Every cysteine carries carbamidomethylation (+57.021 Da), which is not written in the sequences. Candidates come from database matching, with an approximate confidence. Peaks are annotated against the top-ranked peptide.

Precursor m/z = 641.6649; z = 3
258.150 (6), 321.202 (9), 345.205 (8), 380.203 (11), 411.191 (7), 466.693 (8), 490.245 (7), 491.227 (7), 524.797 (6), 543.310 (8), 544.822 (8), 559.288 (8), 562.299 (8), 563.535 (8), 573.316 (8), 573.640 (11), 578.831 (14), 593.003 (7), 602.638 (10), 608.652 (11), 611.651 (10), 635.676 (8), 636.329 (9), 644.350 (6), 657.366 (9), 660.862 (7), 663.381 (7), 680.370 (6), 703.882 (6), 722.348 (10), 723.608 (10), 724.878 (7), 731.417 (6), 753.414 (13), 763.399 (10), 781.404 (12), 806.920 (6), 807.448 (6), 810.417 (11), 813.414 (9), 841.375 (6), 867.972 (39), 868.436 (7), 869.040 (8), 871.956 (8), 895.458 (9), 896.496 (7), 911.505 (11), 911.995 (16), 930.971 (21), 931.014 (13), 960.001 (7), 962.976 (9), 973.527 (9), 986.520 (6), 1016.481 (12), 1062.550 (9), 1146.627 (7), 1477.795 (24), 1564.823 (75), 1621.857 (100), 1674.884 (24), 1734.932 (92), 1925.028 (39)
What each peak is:
mz,ion
731.417,y(6)
543.310,y(9)^2 +PEK
578.831,y(10)^2 +A
703.882,y(12)^2 +SY
1477.795,y(13) +A
1564.823,y(14) +S
1621.857,y(15) +G
1734.932,y(16) +L
867.972,y(16)^2
635.676,precursor-H2O^3
258.150,internal-SLG
Assignment: TSLGSASYAPEKDALVWK
Conf.: high
Molecular formula: C87H135N21O28
Calculated mass: 1921.9785 Da
Mass error: -2.9 ppm
Cleavages seen: 8 of 17
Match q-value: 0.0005
Measured neutral mass: 1921.973 Da
Residues the ladder does not order: T1-S2, S7-Y8, P10-K12, D13-K18

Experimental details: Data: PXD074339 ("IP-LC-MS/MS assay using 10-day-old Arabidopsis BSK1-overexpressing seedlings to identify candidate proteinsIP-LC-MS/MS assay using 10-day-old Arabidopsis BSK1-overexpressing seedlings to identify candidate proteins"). Sample organism: Arabidopsis thaliana. Sample conditions: material: seedlings; time: 10 days; extract: anti-GFP immunoprecipitation. Protease: trypsin. MS/MS on timsTOF Pro, fragmentation by CID.